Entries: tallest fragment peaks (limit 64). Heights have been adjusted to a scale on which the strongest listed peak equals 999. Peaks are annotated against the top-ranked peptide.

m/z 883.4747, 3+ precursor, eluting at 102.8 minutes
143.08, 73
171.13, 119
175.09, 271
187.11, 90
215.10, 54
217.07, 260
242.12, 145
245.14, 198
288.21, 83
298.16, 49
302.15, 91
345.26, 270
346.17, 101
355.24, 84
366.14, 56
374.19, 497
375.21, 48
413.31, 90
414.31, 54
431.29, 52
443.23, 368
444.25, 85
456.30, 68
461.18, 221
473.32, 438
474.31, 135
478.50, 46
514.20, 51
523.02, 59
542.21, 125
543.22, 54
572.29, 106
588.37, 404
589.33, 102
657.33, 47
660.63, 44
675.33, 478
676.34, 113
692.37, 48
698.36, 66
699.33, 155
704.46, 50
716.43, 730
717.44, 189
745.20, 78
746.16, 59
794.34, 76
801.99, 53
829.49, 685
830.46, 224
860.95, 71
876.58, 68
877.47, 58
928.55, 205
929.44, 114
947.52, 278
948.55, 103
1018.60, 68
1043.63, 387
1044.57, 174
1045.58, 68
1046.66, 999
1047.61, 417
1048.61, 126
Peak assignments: 1046.66 b10, 716.43 y6, 829.49 y7, 473.32 y4, 1047.61 b10 isotope, 588.37 y5, 1043.63 y9, 947.52 b9, 175.09 y1, 345.26 y3, 830.46 y7 isotope, 928.55 y8, 717.44 y6 isotope, 1044.57 y9 isotope, 699.33 y6-NH3, 242.12 b3, 171.13 b2, 929.44 y8 isotope, 572.29 b11++ or y10++, 948.55 b9 isotope, 589.33 y5 isotope, 355.24 b4, 288.21 y2, 143.08 a2, 860.95 b16++, 1018.60 a10, 456.30 y4-NH3, 698.36 y6-H2O, 801.99 y14++
Best hit: AVAILNHLDVPFESVDVLQDQGIR
Estimated confidence: confident
PTMs: none | Formula: C118H190N32O37 | Error: +2.0 ppm | Bond coverage: 14 of 23 | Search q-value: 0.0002 | Neutral mass: 2647.402 Da | Residues the ladder does not order: A1-V2, L5-D9, P11-V15

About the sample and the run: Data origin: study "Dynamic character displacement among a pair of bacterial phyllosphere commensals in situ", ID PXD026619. The study covers Rhizobium sp. Leaf68 and Sphingomonas sp. Leaf257. Proteolytic enzyme: trypsin. Instrument: Orbitrap Fusion; fragmentation: HCD. The fragment scans are low resolution (about ±0.5 m/z).